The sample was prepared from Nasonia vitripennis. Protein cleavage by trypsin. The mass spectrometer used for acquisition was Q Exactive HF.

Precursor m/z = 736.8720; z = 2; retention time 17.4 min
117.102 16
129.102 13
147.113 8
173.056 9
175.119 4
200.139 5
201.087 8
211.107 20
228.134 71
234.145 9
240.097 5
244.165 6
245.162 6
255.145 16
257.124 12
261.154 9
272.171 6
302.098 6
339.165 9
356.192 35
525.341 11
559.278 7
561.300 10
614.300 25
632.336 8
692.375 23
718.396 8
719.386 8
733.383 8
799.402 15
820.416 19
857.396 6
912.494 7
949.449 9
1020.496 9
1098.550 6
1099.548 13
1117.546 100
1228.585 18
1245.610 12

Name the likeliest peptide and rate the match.
VQQPAESTASNVNK
ID confidence: 0.99

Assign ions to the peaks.
1117.546  y11
228.134  b2
356.192  b3
614.300  y12-H2O 2+
211.107  b2-NH3
820.416  y8
1228.585  y12-NH3
129.102  y1-H2O
257.124  int(QQ)
1245.610  y12
561.300  y5
1020.496  y10
949.449  y9
339.165  b3-NH3
261.154  y2
733.383  y7
632.336  y6
201.087  int(AE)
147.113  y1
559.278  y11 2+
200.139  a2
Probably mixed in: GDEAGEIGNSHAVSK (2+, m/z 735.84): b2 173.056, y2 234.145, b3 302.098, y8 799.402, y9 912.494, y11 1098.550